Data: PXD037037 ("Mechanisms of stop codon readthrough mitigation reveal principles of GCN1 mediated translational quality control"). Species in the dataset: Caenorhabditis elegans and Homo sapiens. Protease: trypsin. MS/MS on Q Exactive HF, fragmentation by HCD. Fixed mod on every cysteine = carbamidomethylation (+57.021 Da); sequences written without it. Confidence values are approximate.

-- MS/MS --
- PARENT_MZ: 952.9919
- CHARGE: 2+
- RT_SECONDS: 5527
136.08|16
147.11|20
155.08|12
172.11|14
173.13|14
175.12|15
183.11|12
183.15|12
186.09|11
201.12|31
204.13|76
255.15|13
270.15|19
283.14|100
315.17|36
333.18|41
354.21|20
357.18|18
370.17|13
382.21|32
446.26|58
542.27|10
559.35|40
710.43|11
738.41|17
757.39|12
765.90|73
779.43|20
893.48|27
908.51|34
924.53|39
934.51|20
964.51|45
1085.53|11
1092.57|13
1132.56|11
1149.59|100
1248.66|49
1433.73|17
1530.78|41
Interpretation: ISSSPGQVGQANGYILEGK
Confidence in the match: 0.99
Modifications: none; Chemical formula: C82H133N23O29; Calculated mass: 1903.9640 Da; Precursor error: +2.8 ppm; Explained intensity: 82%; Bond coverage: 14 of 18; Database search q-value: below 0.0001; Protein: Small ribosomal subunit protein eS8 (rps-8, P48156); Position in protein: 175-193; Protein's organism: Caenorhabditis elegans; Order not fixed by the main ion series: I1-S2, G6-Q7, G13-Y14
Annotation: 1149.59 [y11], 283.14 [PGQ internal], 204.13 [y2], 765.90 [y15 2+], 446.26 [y4], 1248.66 [y12], 964.51 [y9], 333.18 [y3], 1530.78 [y15], 559.35 [y5], 315.17 [y3-H2O], 382.21 [PGQV internal], 201.12 [b2], 893.48 [y8], 147.11 [y1], 779.43 [y7], 270.15 [b3-H2O], 357.18 [b4-H2O], 1433.73 [y14], 136.08 [imm. Y], 173.13 [a2], 1092.57 [y10], 370.17 [SPGQ internal], 155.08 [PG internal], 183.11 [b2-H2O], 757.39 [y15-NH3 2+], 186.09 [GQ internal], 1132.56 [y11-NH3]